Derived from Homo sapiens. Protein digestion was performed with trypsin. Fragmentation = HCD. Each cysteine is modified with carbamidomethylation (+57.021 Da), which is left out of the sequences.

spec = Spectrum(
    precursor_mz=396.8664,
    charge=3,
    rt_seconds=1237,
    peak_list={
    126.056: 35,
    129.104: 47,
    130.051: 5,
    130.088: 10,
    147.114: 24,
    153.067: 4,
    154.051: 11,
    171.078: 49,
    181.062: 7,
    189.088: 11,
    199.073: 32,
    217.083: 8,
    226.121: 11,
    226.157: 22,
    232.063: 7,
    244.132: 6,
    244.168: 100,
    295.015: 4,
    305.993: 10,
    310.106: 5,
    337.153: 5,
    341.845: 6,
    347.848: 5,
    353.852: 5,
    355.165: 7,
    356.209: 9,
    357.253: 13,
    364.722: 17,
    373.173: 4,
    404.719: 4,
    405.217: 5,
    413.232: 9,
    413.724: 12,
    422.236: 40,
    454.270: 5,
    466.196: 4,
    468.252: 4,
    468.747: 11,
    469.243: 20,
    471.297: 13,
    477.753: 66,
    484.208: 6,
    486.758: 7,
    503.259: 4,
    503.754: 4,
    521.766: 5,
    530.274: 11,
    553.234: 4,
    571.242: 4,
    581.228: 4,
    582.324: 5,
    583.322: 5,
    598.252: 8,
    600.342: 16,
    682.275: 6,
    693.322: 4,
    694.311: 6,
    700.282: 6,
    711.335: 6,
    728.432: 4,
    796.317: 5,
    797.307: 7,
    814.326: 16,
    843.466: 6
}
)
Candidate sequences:
* ESEDKENLPK, 0.99
Modified residues: none | Calculated mass: 1187.5670 Da | Mass error: +8.7 ppm | Explained intensity: 66% | Taxon: Homo sapiens
Labelled peaks: {"y1-H2O": 129.104, "y1-NH3": 130.088, "y1": 147.114, "a2": 189.088, "b2-H2O": 199.073, "b2": 217.083, "y2-H2O": 226.157, "DK internal": 244.132, "y2": 244.168, "y9^3": 353.852, "EDK-H2O internal": 355.165, "y6-NH3^2": 356.209, "y3": 357.253, "y6^2": 364.722, "EDK internal": 373.173, "y7-H2O^2": 413.232, "y7-NH3^2": 413.724, "y7^2": 422.236, "y4-NH3": 454.270, "y4": 471.297, "y8-H2O^2": 477.753, "y8^2": 486.758, "y9-NH3^2": 521.766, "y9^2": 530.274, "b5-H2O": 571.242, "y5-H2O": 582.324, "y5": 600.342, "b6-H2O": 700.282, "y6": 728.432, "b7-H2O": 814.326, "y7": 843.466}